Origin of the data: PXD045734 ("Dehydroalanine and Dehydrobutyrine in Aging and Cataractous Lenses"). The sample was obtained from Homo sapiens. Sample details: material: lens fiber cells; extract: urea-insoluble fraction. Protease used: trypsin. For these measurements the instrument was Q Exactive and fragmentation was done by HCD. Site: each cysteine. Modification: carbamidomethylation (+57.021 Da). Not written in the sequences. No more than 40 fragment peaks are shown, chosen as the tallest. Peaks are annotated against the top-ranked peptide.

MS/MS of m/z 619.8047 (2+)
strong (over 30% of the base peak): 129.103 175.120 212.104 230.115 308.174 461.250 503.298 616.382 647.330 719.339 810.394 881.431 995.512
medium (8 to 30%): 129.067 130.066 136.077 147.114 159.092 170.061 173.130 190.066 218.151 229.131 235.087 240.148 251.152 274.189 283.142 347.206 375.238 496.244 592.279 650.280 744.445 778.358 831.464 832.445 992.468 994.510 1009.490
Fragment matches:
810.39	y6+
881.43	y7+
647.33	y5+
175.12	y1+
230.12	b3+
461.25	y4+
212.10	b3-H2O+
1009.49	y8+
136.08	immonium Y
592.28	b6+
159.09	immonium W
129.07	b2+
496.24	y8-H2O++
992.47	y8-NH3+
347.21	y3+
778.36	b7+
Rank 1: GATQAYWNATR
How sure: very high
Mods: none; Molecular formula: C54H79N17O17; Mass error: +8.8 ppm; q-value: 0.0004; Organism: Homo sapiens